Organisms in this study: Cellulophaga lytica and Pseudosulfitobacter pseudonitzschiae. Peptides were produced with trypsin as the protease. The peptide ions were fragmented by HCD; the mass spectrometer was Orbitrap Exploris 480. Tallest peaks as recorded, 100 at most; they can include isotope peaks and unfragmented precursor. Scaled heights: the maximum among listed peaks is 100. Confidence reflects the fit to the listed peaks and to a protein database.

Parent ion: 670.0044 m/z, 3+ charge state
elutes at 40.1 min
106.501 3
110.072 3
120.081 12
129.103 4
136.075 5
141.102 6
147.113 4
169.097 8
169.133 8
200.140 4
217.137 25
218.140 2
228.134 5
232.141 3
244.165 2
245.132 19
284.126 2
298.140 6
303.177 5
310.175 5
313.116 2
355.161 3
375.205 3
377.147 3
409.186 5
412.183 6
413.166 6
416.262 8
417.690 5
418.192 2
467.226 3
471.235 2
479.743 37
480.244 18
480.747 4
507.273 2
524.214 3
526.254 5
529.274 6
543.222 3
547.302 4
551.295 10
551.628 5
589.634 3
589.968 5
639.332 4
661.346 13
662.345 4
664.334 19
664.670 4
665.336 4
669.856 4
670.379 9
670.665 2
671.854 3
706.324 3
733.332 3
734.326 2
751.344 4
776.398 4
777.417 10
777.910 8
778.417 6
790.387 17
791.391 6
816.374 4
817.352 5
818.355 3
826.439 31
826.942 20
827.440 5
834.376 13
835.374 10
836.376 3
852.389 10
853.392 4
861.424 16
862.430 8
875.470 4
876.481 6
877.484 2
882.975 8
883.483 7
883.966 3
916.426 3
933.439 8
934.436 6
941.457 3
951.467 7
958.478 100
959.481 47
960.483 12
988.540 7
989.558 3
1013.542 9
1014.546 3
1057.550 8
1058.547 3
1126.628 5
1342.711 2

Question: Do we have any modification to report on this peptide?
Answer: No, none to report.

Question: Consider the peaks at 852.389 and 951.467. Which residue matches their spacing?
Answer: Observed difference: 99.078. Matching residue: valine (V). Residue mass: 99.068.

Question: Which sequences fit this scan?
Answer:
#1 QVFFNDTVVPAENMLAGR: 0.99

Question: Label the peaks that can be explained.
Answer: Imm-F = 120.081; int(PA-CO) = 141.102; int(PA) = 169.097; a2 = 200.140; int(ML-CO) = 217.137; int(ML-CO) isotope = 218.140; b2 = 228.134; y2 = 232.141; int(ML) = 245.132; int(PAE) = 298.140; y3 = 303.177; b3 = 375.205; int(FND) = 377.147; int(FFN) = 409.186; int(PAEN) = 412.183; y4 = 416.262; y9-NH3++ = 471.235; y9++ = 479.743; y9++ isotope = 480.244; y9++ 2nd isotope = 480.747; int(FFND) = 524.214; y10++ = 529.274; int(PAENM) = 543.222; y5 = 547.302; y6 = 661.346; y6 isotope = 662.345; prec-NH3+++ = 664.334; prec-NH3+++ isotope = 664.670; b6-H2O = 733.332; b6 = 751.344; y7 = 790.387; y7 isotope = 791.391; b7-H2O = 834.376; b7-H2O isotope = 835.374; b7-H2O 2nd isotope = 836.376; b7 = 852.389; b7 isotope = 853.392; y8 = 861.424; y8 isotope = 862.430; b8-H2O = 933.439; b8-H2O isotope = 934.436; y9-NH3 = 941.457; b8 = 951.467; y9 = 958.478; y9 isotope = 959.481; y9 2nd isotope = 960.483; y10 = 1057.550; y10 isotope = 1058.547

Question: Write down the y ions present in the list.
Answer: y2, y3, y4, y5, y6, y7, y8, y9 and y10.